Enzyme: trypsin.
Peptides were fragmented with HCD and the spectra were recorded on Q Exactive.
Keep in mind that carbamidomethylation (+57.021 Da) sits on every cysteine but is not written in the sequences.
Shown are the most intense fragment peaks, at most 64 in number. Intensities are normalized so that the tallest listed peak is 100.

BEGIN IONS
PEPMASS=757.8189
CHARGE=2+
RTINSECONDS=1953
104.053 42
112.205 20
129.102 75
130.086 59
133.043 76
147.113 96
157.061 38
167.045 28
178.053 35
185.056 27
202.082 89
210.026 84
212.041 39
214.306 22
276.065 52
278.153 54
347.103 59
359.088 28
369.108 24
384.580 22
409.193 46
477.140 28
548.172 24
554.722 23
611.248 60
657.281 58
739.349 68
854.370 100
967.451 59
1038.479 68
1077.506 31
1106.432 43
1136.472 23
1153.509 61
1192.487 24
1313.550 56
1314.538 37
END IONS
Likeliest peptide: SNCDAIDKSDMMK [99%]
Chemical formula: C58H99N17O24S3 | Calculated mass: 1513.6211 Da | Mass error: +1.4 ppm | Bonds covered: 10 of 12 | Order not shown by the fragments: S1-N2, S9-D10
Fragment assignments:
mz,ion
147.113,y1
278.153,y2
409.193,y3
611.248,y5
739.349,y6
854.370,y7
967.451,y8
1038.479,y9
1153.509,y10
1313.550,y11
657.281,y11(2+)
202.082,b2
477.140,b4
548.172,b5
1106.432,b10
129.102,y1-H2O
130.086,y1-NH3
185.056,b2-NH3
276.065,int. CD
347.103,int. CDA
104.053,imm. M
133.043,imm. C(cam)